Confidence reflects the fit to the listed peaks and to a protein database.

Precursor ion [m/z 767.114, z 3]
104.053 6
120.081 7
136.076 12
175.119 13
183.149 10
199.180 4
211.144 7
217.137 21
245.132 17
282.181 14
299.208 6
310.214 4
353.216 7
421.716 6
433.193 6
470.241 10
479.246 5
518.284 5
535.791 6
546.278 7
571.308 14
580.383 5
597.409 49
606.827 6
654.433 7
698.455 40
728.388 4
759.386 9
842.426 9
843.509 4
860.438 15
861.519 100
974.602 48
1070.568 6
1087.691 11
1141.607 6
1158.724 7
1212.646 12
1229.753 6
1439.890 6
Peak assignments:
mz,ion
175.119,y1
597.409,y5
299.208,y5++
698.455,y6
861.519,y7
974.602,y8
1087.691,y9
1158.724,y10
1229.753,y11
1439.890,y13
245.132,b2
433.193,b4
546.278,b5
759.386,b7
860.438,b8
1070.568,b10
1141.607,b11
1212.646,b12
580.383,y5-NH3
843.509,y7-H2O
842.426,b8-H2O
217.137,a2
518.284,a5
183.149,internal PI-CO
211.144,internal PI
282.181,internal PIA
310.214,internal PVL
353.216,internal PIAA
104.053,imm(M)
136.076,imm(Y)
Candidate sequences: {"MLMGINVTPIAALLYTPVLIR": 0.99}
Molecular formula: C107H183N25O26S2; Monoisotopic mass: 2298.3208 Da; Bond coverage: 13 of 20; Neutral mass: 2298.320 Da; Order not shown by the fragments: M1-L2, M3-G4, N6-V7, P9-I10, P17-I20

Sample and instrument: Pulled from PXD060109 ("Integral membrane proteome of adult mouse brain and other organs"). Source organism: Mus musculus. The proteins had been digested by trypsin.